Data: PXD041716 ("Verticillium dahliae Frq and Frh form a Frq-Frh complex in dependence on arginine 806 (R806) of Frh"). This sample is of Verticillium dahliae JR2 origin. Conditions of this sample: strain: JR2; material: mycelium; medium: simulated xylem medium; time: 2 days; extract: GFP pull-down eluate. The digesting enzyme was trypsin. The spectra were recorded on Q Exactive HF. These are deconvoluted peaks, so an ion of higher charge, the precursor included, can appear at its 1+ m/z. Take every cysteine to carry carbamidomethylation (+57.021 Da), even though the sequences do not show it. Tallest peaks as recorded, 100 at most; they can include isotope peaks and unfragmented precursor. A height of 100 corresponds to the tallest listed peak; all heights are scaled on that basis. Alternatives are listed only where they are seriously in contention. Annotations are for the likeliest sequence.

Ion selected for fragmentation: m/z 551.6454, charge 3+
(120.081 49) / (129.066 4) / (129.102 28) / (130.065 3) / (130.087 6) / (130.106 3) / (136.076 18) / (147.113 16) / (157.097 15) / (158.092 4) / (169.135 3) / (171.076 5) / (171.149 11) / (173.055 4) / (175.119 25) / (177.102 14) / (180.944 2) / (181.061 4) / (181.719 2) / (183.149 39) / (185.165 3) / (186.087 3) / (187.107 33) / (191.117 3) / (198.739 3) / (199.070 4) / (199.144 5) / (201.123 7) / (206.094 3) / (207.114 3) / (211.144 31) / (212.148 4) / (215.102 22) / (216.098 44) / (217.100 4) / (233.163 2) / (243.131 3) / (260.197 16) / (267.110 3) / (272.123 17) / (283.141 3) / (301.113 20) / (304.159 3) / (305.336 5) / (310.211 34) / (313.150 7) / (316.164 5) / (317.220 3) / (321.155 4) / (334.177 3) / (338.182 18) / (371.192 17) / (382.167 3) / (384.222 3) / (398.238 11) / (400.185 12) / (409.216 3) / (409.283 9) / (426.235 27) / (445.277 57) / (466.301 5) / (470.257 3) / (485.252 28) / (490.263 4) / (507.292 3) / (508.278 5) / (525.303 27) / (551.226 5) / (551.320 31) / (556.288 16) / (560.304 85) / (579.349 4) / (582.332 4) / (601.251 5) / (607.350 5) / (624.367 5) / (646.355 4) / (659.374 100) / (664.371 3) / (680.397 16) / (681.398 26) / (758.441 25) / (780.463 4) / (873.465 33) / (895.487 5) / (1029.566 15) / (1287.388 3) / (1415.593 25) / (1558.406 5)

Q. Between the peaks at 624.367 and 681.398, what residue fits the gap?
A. A residue mass of 57.021, that of glycine (G), matches the observed gap of 57.031.

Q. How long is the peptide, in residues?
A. Residues: 16.

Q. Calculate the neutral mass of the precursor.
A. 1651.914 Da = 3 × (m/z − 1.00728).

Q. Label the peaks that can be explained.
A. 147.113 = y1 +K; 260.197 = y2 +L; 445.277 = y4 +GQ; 560.304 = y5 +D; 659.374 = y6 +V; 758.441 = y7 +V; 873.465 = y8 +D; 1029.566 = y10 +GV; 216.098 = b2 +TN; 313.150 = b3 +P; 426.235 = b4 +I; 525.303 = b5 +V; 624.367 = b6 +V; 681.398 = b7 +G; 780.463 = b8 +V; 895.487 = b9 +D; 129.102 = y1-H2O; 130.087 = y1-NH3; 199.070 = b2-NH3; 507.292 = b5-H2O; 508.278 = b5-NH3; 607.350 = b6-NH3; 664.371 = b7-NH3; 398.238 = a4; 157.097 = int(VG); 158.092 = int(GQ-CO); 171.149 = int(VV-CO); 173.055 = int(DG); 183.149 = int(PI-CO); 186.087 = int(GQ); 187.107 = int(VD-CO); 199.144 = int(VV); 211.144 = int(PI); 215.102 = int(VD); 272.123 = int(GVD); 301.113 = int(DGQ); 310.211 = int(PIV); 371.192 = int(VGVD); 400.185 = int(VDGQ); 409.283 = int(PIVV); 466.301 = int(PIVVG); 130.106 = y1-H2O M+1; 212.148 = int(PI) M+1; 217.100 = b2 M+1

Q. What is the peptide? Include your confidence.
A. TNPIVVGVDVVDGQLK
Probability: 99%

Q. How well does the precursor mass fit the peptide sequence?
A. Theoretical m/z 551.6454; mass error -0.1 ppm.